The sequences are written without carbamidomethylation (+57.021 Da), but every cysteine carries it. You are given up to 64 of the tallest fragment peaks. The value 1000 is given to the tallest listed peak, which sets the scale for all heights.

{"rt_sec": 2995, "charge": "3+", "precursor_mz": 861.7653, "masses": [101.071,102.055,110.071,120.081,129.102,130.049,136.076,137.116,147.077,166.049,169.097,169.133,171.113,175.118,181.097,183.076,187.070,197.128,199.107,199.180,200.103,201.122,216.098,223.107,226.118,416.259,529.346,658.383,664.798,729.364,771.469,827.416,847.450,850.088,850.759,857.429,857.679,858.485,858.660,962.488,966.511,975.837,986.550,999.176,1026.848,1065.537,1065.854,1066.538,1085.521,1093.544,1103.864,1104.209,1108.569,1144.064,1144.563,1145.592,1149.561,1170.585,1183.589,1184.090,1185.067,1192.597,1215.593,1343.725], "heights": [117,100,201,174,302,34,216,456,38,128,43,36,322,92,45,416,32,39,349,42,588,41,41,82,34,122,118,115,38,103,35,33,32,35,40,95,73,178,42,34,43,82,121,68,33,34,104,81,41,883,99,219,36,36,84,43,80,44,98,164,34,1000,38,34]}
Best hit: AQPTPGMSREGEGEGLQSLEIGIAR
Confidence in the match: 0.90
Modifications: none | Chemical formula: C107H179N33O39S | Precursor mass error: -0.7 ppm | Bonds covered: 9 of 24 | From protein: Protein AHNAK2 (AHNAK2, Q8IVF2) | Position in protein: 440-464 | Species: Homo sapiens | Measured neutral mass: 2582.274 Da
What each peak is: {"101.071": "Imm-Q", "102.055": "Imm-E", "171.113": "int. GL", "175.118": "y1", "181.097": "int. PT-H2O", "183.076": "b2-NH3", "187.070": "int. EG", "199.107": "int. PT", "200.103": "b2", "201.122": "int. SL", "216.098": "int. QS", "226.118": "int. QP", "416.259": "y4", "529.346": "y5", "658.383": "y6", "771.469": "y7", "986.550": "y9", "1093.544": "y21^2+", "1144.064": "y22^2+", "1144.563": "y22^2+ isotope", "1183.589": "y23-H2O^2+", "1184.090": "y23-NH3^2+", "1192.597": "y23^2+"}

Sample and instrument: Sample from Homo sapiens. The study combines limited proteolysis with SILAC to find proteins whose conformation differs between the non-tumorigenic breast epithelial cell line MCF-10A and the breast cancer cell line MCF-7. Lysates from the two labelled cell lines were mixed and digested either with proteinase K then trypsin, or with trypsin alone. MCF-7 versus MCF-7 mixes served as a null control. Sample conditions: material: cell lysate; method: SILAC, Q Exactive; silac pair: MCF-10A vs MCF-7. Digestion: trypsin. Ions fragmented via HCD.